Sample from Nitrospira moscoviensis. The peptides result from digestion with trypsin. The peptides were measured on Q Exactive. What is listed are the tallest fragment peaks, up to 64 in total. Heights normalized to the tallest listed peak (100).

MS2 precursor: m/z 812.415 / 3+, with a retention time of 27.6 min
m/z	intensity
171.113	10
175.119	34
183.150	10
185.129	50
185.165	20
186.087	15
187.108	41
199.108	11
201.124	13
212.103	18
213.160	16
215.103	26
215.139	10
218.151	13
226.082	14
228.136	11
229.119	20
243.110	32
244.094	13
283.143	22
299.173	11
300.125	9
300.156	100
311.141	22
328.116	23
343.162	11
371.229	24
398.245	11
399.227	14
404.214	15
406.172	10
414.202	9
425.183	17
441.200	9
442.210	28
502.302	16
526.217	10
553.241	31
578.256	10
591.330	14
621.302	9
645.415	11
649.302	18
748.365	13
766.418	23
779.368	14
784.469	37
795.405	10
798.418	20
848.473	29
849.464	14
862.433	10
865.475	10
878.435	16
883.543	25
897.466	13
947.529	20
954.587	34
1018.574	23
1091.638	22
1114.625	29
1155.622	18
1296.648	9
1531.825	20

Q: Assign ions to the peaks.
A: y1 = 175.119, b2 = 185.129, internal AVG = 228.136, b3 = 300.156, internal PDD = 328.116, internal VEN = 343.162, a4 = 371.229, b4 = 399.227, internal PDDI = 441.200, internal PTPDD = 526.217, internal PDDIH = 578.256, y5 = 591.330, y15-CH4SO++ = 766.418, y8-CH4SO = 784.469, y15++ = 798.418, y8 = 848.473, y9-CH4SO = 883.543, y17++ = 897.466, y9 = 947.529, y10 = 1018.574, y11-CH4SO = 1091.638, y15-CH4SO = 1531.825

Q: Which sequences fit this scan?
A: ALDVENPTPDDIHAVGTVGIVM(ox)R (prob. 99%)

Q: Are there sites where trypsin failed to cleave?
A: There are none.

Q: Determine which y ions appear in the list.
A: y1, y5, y8, y9, y10, y15 and y17.

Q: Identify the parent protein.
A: Lon protease (lon, A0A0K2GGH6), residues 67 to 89.

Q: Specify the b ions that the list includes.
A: b2, b3 and b4.